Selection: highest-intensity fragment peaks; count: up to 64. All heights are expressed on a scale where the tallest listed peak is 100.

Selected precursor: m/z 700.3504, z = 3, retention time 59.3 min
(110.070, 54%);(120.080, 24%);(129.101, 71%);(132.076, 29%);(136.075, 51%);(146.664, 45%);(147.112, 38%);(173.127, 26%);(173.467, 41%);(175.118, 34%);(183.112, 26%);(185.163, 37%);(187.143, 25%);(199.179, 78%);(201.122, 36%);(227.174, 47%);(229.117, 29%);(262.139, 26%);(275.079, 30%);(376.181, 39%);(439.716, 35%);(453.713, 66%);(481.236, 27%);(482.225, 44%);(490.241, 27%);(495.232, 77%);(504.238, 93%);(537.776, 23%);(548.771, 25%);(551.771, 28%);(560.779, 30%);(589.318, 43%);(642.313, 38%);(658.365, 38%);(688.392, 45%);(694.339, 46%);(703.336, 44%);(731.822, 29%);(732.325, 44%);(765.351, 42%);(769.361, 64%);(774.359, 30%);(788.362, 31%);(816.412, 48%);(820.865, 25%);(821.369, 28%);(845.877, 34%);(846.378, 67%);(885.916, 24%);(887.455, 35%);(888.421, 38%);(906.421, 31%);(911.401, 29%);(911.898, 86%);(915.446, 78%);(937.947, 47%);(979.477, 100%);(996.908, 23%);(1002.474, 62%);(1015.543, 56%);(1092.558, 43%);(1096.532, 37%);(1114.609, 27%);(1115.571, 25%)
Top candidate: [Acetyl]-MDIRPNHTIYINNVNDK
Estimated confidence: near certain, 99%
Explained intensity: 39%
Source protein: U2 small nuclear ribonucleoprotein B (H4Q32_004822, A0ABQ8MZA6)
Location: 1-17
Fragment assignments:
979.477,y8
504.238,b8(2+)
495.232,b8-H2O(2+)
129.101,y1-H2O
453.713,b7(2+)
769.361,b6
110.070,immonium H
136.075,immonium Y
816.412,y7
694.339,p-H2O(3+)
703.336,y6
1092.558,y9
376.181,y3
147.112,y1
642.313,b10(2+)
906.421,b7
560.779,b9(2+)
551.771,b9-H2O(2+)
481.236,y8-H2O(2+)
490.241,y8(2+)
262.139,y2
537.776,y9-H2O(2+)

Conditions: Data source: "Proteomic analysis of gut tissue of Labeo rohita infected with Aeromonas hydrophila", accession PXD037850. The origin of the sample is Labeo rohita. Sample conditions: material: intestine tissue; treatment: vehicle (PBS injection); time: 48 hours post infection. The protease here was trypsin. The instrument was Orbitrap Fusion, and the fragmentation method was HCD.